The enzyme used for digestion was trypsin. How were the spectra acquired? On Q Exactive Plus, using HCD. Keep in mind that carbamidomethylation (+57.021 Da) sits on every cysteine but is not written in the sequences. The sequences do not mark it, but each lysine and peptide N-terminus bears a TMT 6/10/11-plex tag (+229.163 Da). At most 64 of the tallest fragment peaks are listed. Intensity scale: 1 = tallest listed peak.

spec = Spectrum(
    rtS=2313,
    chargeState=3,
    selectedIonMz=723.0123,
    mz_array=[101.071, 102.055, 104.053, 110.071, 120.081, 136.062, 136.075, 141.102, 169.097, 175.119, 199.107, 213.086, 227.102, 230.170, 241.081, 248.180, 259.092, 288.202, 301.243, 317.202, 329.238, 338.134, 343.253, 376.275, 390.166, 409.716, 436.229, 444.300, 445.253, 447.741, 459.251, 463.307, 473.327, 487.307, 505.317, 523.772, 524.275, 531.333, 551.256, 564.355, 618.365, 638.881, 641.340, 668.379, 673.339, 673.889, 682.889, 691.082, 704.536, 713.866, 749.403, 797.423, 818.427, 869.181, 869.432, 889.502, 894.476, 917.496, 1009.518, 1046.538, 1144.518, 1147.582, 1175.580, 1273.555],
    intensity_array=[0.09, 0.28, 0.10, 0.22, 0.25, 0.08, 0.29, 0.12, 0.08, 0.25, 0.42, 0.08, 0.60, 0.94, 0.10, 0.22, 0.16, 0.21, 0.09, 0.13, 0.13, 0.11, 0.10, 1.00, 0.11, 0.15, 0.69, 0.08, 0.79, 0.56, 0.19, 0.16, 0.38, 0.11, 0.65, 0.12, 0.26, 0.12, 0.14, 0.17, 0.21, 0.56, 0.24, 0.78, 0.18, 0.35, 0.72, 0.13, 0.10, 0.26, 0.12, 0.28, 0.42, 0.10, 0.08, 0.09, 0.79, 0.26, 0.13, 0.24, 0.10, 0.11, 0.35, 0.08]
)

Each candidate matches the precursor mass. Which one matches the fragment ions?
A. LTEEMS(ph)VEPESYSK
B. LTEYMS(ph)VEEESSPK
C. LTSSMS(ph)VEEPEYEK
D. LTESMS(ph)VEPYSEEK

C; LTSSMS(ph)VEEPEYEK. Looking at matched b and y ions, we get 4 for A, 4 for B, 13 for C and 4 for D.

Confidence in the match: near certain, 99%
Matched peaks: 376.275 (y1), 505.317 (y2), 668.379 (y3), 797.423 (y4), 894.476 (y5), 447.741 (y5++), 343.253 (b1), 444.300 (b2), 531.333 (b3), 618.365 (b4), 749.403 (b5), 1144.518 (b8), 1273.555 (b9), 487.307 (y2-H2O), 818.427 (b6-H3PO4), 917.496 (b7-H3PO4), 1046.538 (b8-H3PO4), 1175.580 (b9-H3PO4), 390.166 (int. PEY), 102.055 (E immonium), 104.053 (M immonium), 136.075 (Y immonium), 230.170 (cleaved tag)